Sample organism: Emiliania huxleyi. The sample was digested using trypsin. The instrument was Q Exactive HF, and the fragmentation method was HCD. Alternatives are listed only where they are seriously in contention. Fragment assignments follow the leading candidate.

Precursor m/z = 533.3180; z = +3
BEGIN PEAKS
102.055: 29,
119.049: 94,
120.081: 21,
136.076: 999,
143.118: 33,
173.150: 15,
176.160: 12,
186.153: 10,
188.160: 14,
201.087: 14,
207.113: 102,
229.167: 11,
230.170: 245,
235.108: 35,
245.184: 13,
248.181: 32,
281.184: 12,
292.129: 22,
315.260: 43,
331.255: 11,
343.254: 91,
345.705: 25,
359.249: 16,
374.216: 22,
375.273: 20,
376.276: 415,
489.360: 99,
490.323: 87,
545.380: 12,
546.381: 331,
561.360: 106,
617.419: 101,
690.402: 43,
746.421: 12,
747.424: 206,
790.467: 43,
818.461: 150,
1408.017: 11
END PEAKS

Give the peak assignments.
m/z 376.276: y1 +K[TMT6plex]
m/z 489.360: y2 +L
m/z 245.184: y2(2+)
m/z 546.381: y3 +G
m/z 617.419: y4 +A
m/z 343.254: b1 +[TMT6plex]-I
m/z 490.323: b2 +F
m/z 561.360: b3 +A
m/z 690.402: b4 +E
m/z 747.424: b5 +G
m/z 818.461: b6 +A
m/z 359.249: y1-NH3
m/z 315.260: a1
m/z 790.467: a6
m/z 201.087: int AE
m/z 207.113: int AY-CO
m/z 235.108: int AY
m/z 292.129: int GAY
m/z 102.055: imm(E)
m/z 120.081: imm(F)
m/z 136.076: imm(Y)
m/z 230.170: whole tag

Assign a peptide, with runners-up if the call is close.
  [TMT6plex]-IFAEGAYAGLK[TMT6plex] | 0.99